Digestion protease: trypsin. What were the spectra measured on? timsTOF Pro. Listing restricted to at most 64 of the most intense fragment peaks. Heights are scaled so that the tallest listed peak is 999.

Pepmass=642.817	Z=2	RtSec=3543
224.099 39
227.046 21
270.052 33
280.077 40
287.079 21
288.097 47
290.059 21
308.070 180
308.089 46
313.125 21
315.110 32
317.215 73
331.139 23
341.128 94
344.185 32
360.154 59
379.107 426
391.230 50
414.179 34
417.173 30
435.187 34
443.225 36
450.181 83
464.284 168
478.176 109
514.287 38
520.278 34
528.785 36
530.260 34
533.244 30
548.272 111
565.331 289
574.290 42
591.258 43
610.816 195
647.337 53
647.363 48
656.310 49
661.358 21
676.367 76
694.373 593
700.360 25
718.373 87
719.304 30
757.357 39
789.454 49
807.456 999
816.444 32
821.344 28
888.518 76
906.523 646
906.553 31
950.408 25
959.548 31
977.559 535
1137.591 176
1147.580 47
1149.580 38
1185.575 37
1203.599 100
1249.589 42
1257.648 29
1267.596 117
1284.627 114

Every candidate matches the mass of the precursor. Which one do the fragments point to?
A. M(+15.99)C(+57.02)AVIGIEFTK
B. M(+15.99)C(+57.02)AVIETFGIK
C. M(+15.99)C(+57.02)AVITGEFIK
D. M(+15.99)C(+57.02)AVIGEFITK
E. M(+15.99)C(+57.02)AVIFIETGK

Result: B, M(+15.99)C(+57.02)AVIETFGIK. Ion types: b and y; matched: 9 for A, 13 for B, 9 for C, 9 for D and 9 for E.

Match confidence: near certain
Matched peaks: a2+ 280.077, b2-H2O+ 290.059, b2+ 308.070, b3-CH4SO+ 315.110, y3+ 317.215, int C(+57.02)AV 331.139, b3+ 379.107, b4-CH4SO+ 414.179, int ETFG 435.187, a4+ 450.181, y4+ 464.284, b4+ 478.176, y5+ 565.331, b5+ 591.258, prec-CH4SO++ 610.816, y6-H2O+ 676.367, y6+ 694.373, y7-H2O+ 789.454, y7+ 807.456, b7+ 821.344, y8-H2O+ 888.518, y8+ 906.523, b8-H2O+ 950.408, y9-H2O+ 959.548, y9+ 977.559, y10+ 1137.591, prec+ 1284.627